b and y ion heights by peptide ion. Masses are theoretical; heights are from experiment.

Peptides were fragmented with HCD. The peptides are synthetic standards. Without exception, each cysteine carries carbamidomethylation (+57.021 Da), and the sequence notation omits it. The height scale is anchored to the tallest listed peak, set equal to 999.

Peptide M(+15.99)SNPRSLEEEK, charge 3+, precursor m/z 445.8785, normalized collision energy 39
147.113 999 y1
235.075 141 b2
276.155 635 y2
324.166 129 y5(2+)
349.118 35 b3
405.198 165 y3
445.733 35 y7(2+)
494.259 999 y8(2+)
534.241 341 y4
551.280 129 y9(2+)
594.796 141 y10(2+)
647.325 59 y5
734.357 129 y6
890.458 12 y7
987.511 59 y8
1060.473 24 b9

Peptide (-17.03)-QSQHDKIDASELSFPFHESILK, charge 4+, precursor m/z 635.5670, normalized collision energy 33
147.113 589 y1
199.071 120 b2
260.197 310 y2
327.130 30 b3
363.711 270 y6(2+)
373.281 50 y3
410.701 180 b7(2+)
437.245 40 y7(2+)
460.313 190 y4
464.189 180 b4
468.215 420 b8(2+)
485.771 999 y8(2+)
503.733 200 b9(2+)
547.249 120 b10(2+)
559.306 220 y9(2+)
579.216 360 b5
589.356 300 y5
602.822 70 y10(2+)
611.770 470 b11(2+)
650.971 50 b17(3+)
659.364 170 y11(2+)
668.312 240 b12(2+)
693.985 60 b18(3+)
707.311 420 b6
711.828 220 b13(2+)
722.996 140 b19(3+)
723.885 80 y12(2+)
726.414 579 y6
738.379 30 y19(3+)
767.401 140 y13(2+)
785.363 60 b14(2+)
802.920 60 y14(2+)
820.395 150 b7
860.433 110 y15(2+)
873.483 270 y7
907.423 40 b16(2+)
935.422 130 b8
970.536 919 y8
1006.459 90 b9
1040.474 50 b18(2+)
1083.990 50 b19(2+)
1093.491 60 b10
1117.604 150 y9
1140.532 40 b20(2+)
1204.636 200 y10
1222.533 80 b11
1317.720 40 y11

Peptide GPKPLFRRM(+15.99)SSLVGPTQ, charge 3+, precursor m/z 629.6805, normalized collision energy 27
147.076 629 y1
155.081 70 b2
248.124 50 y2
283.176 40 b3
345.177 110 y3
402.198 100 y4
501.267 20 y5
624.330 340 y11(2+)
693.887 70 b12(2+)
743.422 390 b13(2+)
771.932 999 b14(2+)
802.932 330 y14(2+)
820.459 20 b15(2+)
866.980 60 y15(2+)
870.983 709 b16(2+)

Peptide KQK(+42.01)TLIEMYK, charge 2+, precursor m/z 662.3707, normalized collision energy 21
147.113 270 y1
257.161 30 b2
310.176 280 y2
427.266 110 b3
441.217 270 y3
507.786 90 b8(2+)
570.259 200 y4
589.318 330 b9(2+)
598.323 999 y9(2+)
641.398 60 b5
683.343 110 y5
754.482 110 b6
796.427 100 y6
883.525 250 b7
897.475 250 y7
1014.565 330 b8
1067.581 360 y8
1177.629 230 b9
1195.639 400 y9

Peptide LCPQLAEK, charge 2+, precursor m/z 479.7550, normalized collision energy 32
147.113 80 y1
274.122 240 b2
276.155 20 y2
343.198 120 y6(2+)
347.193 80 y3
423.213 70 y7(2+)
460.277 130 y4
588.335 40 y5
685.388 999 y6
845.419 50 y7

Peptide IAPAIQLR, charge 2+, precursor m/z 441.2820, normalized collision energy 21
185.128 70 b2
349.221 999 y6(2+)
384.740 40 y7(2+)
416.262 10 y3
529.346 30 y4
600.383 20 y5
697.436 150 y6

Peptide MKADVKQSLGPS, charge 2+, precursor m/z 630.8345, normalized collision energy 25
203.103 333 y2
260.124 222 y3
260.143 139 b2
331.180 83 b3
446.207 111 b4
460.240 28 y5
545.275 111 b5
565.314 222 y11(2+)
578.313 55 b11(2+)
588.299 55 y6
673.370 55 b6
716.394 166 y7
801.429 55 b7
815.462 111 y8
888.461 55 b8
930.489 194 y9
1001.545 999 b9
1058.566 333 b10
1129.621 55 y11

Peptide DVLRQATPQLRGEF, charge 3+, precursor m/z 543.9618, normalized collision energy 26
166.086 70 y1
215.103 150 b2
306.677 30 b5(2+)
342.195 110 b6(2+)
375.201 10 y6(2+)
392.719 250 b7(2+)
423.727 999 y7(2+)
474.251 40 y8(2+)
484.288 30 b4
505.275 20 b9(2+)
508.251 30 y4
612.346 50 b5
621.336 130 y5
639.867 20 b11(2+)
651.849 80 y11(2+)
668.378 10 b12(2+)
683.383 220 b6
708.391 270 y12(2+)
732.900 130 b13(2+)
749.394 100 y6
784.431 360 b7
846.447 689 y7
947.495 30 y8